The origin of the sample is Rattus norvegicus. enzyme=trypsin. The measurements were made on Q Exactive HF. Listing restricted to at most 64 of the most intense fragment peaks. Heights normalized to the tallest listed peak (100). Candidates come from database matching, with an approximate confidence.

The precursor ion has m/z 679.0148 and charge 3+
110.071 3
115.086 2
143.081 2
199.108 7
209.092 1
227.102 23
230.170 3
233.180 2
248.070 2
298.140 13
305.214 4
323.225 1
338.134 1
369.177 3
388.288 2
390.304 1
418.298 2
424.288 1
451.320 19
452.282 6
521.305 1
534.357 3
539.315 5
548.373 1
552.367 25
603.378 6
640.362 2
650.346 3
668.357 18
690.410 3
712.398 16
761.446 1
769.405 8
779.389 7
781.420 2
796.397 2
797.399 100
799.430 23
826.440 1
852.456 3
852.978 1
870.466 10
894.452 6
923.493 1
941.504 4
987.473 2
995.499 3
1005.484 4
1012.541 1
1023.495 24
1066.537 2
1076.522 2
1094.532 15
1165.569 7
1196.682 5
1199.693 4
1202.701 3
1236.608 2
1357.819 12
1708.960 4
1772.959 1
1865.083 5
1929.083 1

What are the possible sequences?
[TMTpro]-FSEEPEAAASC[Carbamidomethyl]TK[TMTpro]
ID confidence: high, 99%

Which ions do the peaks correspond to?
115.086 int AA-CO, 143.081 int AA, 199.108 int EP-CO, 209.092 int EP-H2O, 227.102 int EP, 248.070 int SC[Carbamidomethyl], 298.140 int PEA, 305.214 cleaved tag, 369.177 int PEAA, 424.288 a1, 451.320 y1, 452.282 b1, 521.305 b2-H2O, 534.357 y2-H2O, 539.315 b2, 552.367 y2, 640.362 a3, 650.346 b3-H2O, 668.357 b3, 712.398 y3, 769.405 a4, 779.389 b4-H2O, 781.420 y4-H2O, 797.399 b4, 799.430 y4, 852.456 y5-H2O, 870.466 y5, 894.452 b5, 923.493 y6-H2O, 941.504 y6, 995.499 a6, 1005.484 b6-H2O, 1012.541 y7, 1023.495 b6, 1066.537 a7, 1076.522 b7-H2O, 1094.532 b7, 1165.569 b8, 1236.608 b9

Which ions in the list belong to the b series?
b1, b2, b3, b4, b5, b6, b7, b8 and b9.